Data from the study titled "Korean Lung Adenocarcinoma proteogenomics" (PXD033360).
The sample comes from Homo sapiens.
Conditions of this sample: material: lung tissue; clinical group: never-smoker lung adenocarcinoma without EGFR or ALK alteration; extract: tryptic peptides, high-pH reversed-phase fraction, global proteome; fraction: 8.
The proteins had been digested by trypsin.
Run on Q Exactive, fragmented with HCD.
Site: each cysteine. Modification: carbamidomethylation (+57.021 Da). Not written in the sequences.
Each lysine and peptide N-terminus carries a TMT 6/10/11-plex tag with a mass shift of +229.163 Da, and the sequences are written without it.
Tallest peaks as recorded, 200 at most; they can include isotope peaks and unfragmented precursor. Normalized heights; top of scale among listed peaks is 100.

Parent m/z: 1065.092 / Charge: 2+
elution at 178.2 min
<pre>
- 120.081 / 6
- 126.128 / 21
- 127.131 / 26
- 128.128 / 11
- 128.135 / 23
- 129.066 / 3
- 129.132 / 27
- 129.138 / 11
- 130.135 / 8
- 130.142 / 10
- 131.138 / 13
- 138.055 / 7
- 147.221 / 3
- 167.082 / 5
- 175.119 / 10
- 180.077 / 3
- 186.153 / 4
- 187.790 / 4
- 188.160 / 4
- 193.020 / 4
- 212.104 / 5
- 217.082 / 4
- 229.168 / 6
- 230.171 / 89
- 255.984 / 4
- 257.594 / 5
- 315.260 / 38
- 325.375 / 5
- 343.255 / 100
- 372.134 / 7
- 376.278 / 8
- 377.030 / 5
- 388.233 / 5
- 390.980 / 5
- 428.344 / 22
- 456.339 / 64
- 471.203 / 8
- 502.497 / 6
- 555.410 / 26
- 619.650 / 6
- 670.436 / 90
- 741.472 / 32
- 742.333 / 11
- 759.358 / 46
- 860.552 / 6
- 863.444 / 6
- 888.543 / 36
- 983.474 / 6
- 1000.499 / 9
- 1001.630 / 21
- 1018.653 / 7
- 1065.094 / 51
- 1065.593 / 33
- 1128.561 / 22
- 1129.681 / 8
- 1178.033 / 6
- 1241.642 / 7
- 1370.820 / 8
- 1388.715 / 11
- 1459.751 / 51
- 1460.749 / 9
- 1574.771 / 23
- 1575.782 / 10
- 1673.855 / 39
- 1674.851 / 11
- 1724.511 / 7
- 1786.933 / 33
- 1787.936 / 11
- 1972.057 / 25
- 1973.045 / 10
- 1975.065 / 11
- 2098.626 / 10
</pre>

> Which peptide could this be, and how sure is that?
LIVDAFLQQLPNCVNR
Conf.: 99%

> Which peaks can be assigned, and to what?
Imm-F at 120.081; tag reporter at 126.128; tag reporter at 127.131; tag reporter at 128.128; tag reporter at 128.135; tag reporter at 129.132; tag reporter at 129.138; tag reporter at 130.135; tag reporter at 130.142; tag reporter at 131.138; y1 at 175.119; int. PN at 212.104; intact tag at 230.171; a1 at 315.260; b1 at 343.255; int. PNC at 372.134; y3 at 388.233; a2 at 428.344; b2 at 456.339; int. PNCV at 471.203; b3 at 555.410; b4 at 670.436; b5 at 741.472; y6-NH3 at 742.333; y6 at 759.358; a6 at 860.552; b6 at 888.543; y8-NH3 at 983.474; y8 at 1000.499; b7 at 1001.630; p++ at 1065.094; p++ isotope at 1065.593; y9 at 1128.561; b8 at 1129.681; y10 at 1241.642; b10 at 1370.820; y11 at 1388.715; y12 at 1459.751; y12 isotope at 1460.749; y13 at 1574.771; y13 isotope at 1575.782; y14 at 1673.855; y14 isotope at 1674.851; y15 at 1786.933; y15 isotope at 1787.936

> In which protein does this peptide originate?
Regulator of nonsense transcripts 2 (UPF2, Q9HAU5), residues 566 to 581.

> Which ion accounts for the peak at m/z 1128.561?
The peak at m/z 1128.561 is assigned to y9, which represents the last 9 residues (QQLPNCVNR), charge 1+.